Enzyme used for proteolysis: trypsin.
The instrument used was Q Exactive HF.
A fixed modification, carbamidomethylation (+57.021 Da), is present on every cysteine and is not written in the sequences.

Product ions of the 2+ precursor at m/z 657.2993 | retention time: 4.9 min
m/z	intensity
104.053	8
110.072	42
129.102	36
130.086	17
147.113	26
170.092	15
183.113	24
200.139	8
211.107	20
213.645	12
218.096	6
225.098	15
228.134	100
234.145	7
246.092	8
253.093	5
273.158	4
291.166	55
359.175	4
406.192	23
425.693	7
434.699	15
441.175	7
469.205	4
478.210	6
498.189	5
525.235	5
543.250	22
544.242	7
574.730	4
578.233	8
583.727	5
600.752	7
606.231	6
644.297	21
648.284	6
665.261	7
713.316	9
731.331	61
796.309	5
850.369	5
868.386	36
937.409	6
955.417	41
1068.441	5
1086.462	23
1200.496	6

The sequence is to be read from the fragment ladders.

Converting the precursor at m/z 657.2993 (2+) to neutral mass gives 1312.584 Da.

y series, read from the C-terminus, starting from water plus a proton (19.018):
y1 147.113: +128.095 = K
y2 234.145: +87.032 = S
y3 291.166: +57.021 = G
y4 406.192: +115.026 = D
y5 543.250: +137.058 = H
y6 644.297: +101.047 = T
y7 731.331: +87.034 = S
y8 868.386: +137.055 = H
y9 955.417: +87.031 = S
y10 1086.462: +131.045 = M
y11 1200.496: +114.034 = N
End of the y ladder to MH+: 113.10 = L/I

From the N-terminus, the b series, with one proton (1.007) as its origin:
b2 228.134: +227.127 = perhaps A + R, or L/I + N, or Q + V (order unknown)
b3 359.175: +131.041 = M

The matching peptide is INMSHSTHDGSK; 1312.583 Da is its calculated mass. The ladders do not distinguish L from I.

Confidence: 99%
Marked peaks: 104.053: immonium M, 110.072: immonium H, 129.102: y(1)-H2O, 130.086: y(1)-NH3, 147.113: y(1), 200.139: a(2), 211.107: b(2)-NH3, 218.096: int(NM-CO), 225.098: int(SH), 228.134: b(2), 234.145: y(2), 246.092: int(NM), 253.093: int(HD), 273.158: y(3)-H2O, 291.166: y(3), 359.175: b(3), 406.192: y(4), 425.693: y(8)-H2O++, 434.699: y(8)++, 441.175: int(STHD), 469.205: y(9)-H2O++, 478.210: y(9)++, 525.235: y(5)-H2O, 543.250: y(5), 600.752: y(11)++, 644.297: y(6), 648.284: parent-H2O++, 713.316: y(7)-H2O, 731.331: y(7), 850.369: y(8)-H2O, 868.386: y(8), 937.409: y(9)-H2O, 955.417: y(9), 1068.441: y(10)-H2O, 1086.462: y(10), 1200.496: y(11)